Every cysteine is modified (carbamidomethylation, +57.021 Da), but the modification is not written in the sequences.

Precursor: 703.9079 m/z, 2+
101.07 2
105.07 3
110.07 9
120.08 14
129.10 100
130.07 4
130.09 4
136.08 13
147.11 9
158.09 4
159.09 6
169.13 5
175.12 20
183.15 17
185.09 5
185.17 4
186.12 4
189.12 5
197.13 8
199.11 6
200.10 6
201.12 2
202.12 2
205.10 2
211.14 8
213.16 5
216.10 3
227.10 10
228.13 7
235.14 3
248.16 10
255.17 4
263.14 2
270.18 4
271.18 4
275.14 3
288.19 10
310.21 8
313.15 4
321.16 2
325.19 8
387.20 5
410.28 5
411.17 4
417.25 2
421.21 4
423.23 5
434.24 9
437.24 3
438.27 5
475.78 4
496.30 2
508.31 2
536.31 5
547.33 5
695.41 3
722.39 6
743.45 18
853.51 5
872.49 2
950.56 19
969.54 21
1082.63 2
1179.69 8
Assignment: (ac)-GKPLPEPVLWTK
Confidence: confident
Alternatives: none in contention
Precursor error: +3.1 ppm
Matched intensity: 50%
Observed mass: 1405.801 Da
Residues the ladder does not order: G1-K2, P7-V8
Identified fragments:
| m/z | ion |
|---|---|
| 129.10 | y1-H2O |
| 130.09 | y1-NH3 |
| 147.11 | y1 |
| 159.09 | imm. W |
| 228.13 | b2 |
| 248.16 | y2 |
| 310.21 | internal PVL |
| 325.19 | b3 |
| 410.28 | a4 |
| 423.23 | internal PEPV |
| 434.24 | y3 |
| 438.27 | b4 |
| 496.30 | internal PVLW |
| 536.31 | internal PEPVL |
| 547.33 | y4 |
| 722.39 | internal PEPVLW |
| 743.45 | y6 |
| 872.49 | y7 |
| 969.54 | y8 |
| 1082.63 | y9 |
| 1179.69 | y10 |

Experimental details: Sample origin: Homo sapiens. Experimental condition: run type: fraction series; material: post-mortem brain tissue; clinical group: dementia; fraction: ERLIC fraction 04. Cleaved with trypsin. Fragmentation used: HCD.